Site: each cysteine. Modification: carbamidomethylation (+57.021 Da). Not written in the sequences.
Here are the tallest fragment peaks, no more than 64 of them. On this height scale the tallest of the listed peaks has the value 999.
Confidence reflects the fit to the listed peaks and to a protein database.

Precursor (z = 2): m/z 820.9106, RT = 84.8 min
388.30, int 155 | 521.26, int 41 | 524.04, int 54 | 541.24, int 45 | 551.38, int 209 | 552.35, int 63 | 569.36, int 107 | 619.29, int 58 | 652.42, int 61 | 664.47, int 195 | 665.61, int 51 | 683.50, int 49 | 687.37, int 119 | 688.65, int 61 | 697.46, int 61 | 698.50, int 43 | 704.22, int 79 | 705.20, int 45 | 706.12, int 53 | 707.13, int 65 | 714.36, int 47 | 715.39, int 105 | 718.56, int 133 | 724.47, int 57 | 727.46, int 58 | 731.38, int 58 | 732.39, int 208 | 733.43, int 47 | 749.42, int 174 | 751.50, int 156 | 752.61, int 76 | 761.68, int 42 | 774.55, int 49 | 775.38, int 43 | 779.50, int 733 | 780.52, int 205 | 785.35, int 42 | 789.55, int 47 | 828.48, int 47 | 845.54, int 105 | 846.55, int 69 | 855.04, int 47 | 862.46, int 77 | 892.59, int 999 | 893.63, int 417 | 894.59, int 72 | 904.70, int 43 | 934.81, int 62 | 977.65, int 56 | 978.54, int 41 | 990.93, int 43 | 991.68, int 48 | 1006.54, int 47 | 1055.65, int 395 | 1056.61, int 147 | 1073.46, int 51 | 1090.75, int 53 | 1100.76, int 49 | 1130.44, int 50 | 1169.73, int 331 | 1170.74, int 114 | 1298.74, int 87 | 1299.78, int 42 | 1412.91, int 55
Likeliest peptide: IDNENYIDLYGALK
P(correct): 0.99
Modifications: none
Molecular formula: C74H113N17O25
Monoisotopic mass: 1639.8094 Da
Share of listed intensity explained: 68%
Bond coverage: 9 of 13
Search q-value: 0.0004
Protein: ABC transporter ATP binding protein (mhp611, Q5ZZU6)
Organism: Mesomycoplasma hyopneumoniae
Observed mass: 1639.807 Da
Order taken from the database: I1-D2, G11-K14
Ions assigned:
388.30: y4
551.38: y5
552.35: y5 isotope
569.36: b5-NH3
664.47: y6
665.61: y6 isotope
731.38: b6-H2O
732.39: b6-NH3
733.43: b6-NH3 isotope
749.42: b6
779.50: y7
780.52: y7 isotope
845.54: b7-NH3
846.55: b7-NH3 isotope
862.46: b7
892.59: y8
893.63: y8 isotope
1055.65: y9
1056.61: y9 isotope
1073.46: b9-NH3
1169.73: y10
1170.74: y10 isotope
1298.74: y11
1299.78: y11 isotope
1412.91: y12

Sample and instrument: Species in the dataset: Mesomycoplasma hyopneumoniae 232 and Mycoplasma feriruminatoris. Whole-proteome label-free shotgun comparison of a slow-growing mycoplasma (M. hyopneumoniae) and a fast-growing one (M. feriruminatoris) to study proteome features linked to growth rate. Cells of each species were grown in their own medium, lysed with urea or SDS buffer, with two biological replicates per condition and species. Sample conditions: strain: 232; material: cells; medium: Hayflick medium without glucose with 0.5% sodium pyruvate; time: 48 h growth. The protease used was trypsin. Recorded with CID fragmentation (instrument: LTQ Orbitrap Velos). Fragment masses are of low resolution, good to about 0.5 m/z.